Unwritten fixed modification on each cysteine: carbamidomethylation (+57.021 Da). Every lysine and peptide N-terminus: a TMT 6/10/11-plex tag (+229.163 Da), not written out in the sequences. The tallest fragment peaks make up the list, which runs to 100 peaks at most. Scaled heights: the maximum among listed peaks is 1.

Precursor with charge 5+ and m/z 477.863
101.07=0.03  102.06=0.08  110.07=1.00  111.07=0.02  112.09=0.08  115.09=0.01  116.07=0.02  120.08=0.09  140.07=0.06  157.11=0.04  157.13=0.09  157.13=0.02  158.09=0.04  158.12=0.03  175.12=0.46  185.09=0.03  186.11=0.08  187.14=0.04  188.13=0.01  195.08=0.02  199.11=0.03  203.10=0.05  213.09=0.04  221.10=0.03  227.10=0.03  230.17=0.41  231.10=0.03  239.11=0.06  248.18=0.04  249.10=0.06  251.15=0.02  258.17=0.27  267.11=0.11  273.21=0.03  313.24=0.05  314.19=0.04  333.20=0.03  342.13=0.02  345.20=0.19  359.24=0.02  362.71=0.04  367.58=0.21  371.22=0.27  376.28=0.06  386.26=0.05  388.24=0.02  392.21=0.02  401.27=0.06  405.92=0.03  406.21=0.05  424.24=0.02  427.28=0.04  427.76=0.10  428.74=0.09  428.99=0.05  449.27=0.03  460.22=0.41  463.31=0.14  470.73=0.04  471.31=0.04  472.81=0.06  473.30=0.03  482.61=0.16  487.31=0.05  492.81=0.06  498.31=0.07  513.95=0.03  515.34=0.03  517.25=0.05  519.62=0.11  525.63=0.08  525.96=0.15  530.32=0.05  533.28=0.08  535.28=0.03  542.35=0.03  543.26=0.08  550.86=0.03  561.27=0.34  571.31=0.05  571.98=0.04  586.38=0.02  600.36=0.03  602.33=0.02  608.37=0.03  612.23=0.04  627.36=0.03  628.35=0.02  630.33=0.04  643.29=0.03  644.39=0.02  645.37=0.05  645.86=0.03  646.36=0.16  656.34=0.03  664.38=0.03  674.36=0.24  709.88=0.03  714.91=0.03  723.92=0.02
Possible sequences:
1. DDTLHETEDVKEAIRR: high
PTMs: only the fixed ones
Chemical formula: C95[13C]8H171N27[15N]2O35
Calculated mass: 2384.2701 Da
Backbone bonds with an ion: 11 of 15
Measured neutral mass: 2384.279 Da
Residues whose order the peaks leave open: T7-E8, V10-K11, A13-R15
Fragment assignments: 102.06 = E immonium, 110.07 = H immonium, 112.09 = R-NH3 immonium, 157.11 = y1-H2O, 158.09 = y1-NH3, 175.12 = y1, 203.10 = ET-CO internal, 213.09 = ET-H2O internal, 230.17 = whole tag, 231.10 = ET internal, 239.11 = HE-CO internal, 249.10 = HE-H2O internal, 251.15 = LH internal, 258.17 = y4(2+), 267.11 = HE internal, 314.19 = y2-NH3, 345.20 = b1, 367.58 = y7(3+), 405.92 = y8(3+), 406.21 = b5(2+), 427.28 = y3-NH3, 460.22 = b2, 470.73 = b6(2+), 482.61 = y10(3+), 487.31 = KE internal, 492.81 = y6-NH3(2+), 498.31 = y4-NH3, 515.34 = y4, 525.63 = y11(3+), 525.96 = y11(3+) isotope, 533.28 = a3, 542.35 = y7-NH3(2+), 543.26 = b3-H2O, 550.86 = y7(2+), 561.27 = b3, 571.31 = y12(3+), 586.38 = VKE internal, 608.37 = y8(2+), 627.36 = y5-NH3, 643.29 = b9(2+), 644.39 = y5, 646.36 = a4, 656.34 = b4-H2O, 664.38 = y9-NH3(2+), 674.36 = b4, 714.91 = y10-NH3(2+)

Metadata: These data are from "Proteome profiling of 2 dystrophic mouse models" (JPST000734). The sample was obtained from Mus musculus. Protein digestion was performed with trypsin. The instrument in this experiment was Q Exactive; ions were fragmented by HCD.